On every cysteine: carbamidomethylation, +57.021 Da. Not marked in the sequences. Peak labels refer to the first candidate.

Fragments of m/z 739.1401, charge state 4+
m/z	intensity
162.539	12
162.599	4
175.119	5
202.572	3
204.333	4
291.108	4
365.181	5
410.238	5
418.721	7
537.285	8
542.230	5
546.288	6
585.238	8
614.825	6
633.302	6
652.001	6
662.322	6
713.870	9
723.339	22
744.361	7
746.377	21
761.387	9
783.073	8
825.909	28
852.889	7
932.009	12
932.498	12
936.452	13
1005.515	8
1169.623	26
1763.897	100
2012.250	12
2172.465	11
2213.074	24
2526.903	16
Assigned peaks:
* 1763.897 = y16
* 825.909 = y15++
* 1169.623 = y11
* 746.377 = y7
* 761.387 = y14++
* 1005.515 = b18++
* 537.285 = b10-H2O++
* 546.288 = b10++
* 365.181 = y7-NH3++
* 175.119 = y1
Assignment: SSKVGKDELFVLEQSHPQVVLTAGNDR - fairly high
Calculated monoisotopic mass: 2952.5305 Da; Precursor mass error: +0.3 ppm; Backbone bonds with an ion: 8 of 26

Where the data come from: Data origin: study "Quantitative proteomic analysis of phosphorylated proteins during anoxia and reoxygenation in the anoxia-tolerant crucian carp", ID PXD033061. Taxonomy: Carassius carassius. Recorded for this sample: material: brain; extract: phosphopeptides (TiO2 enrichment). Digestion was done with trypsin. Data were collected on Q Exactive.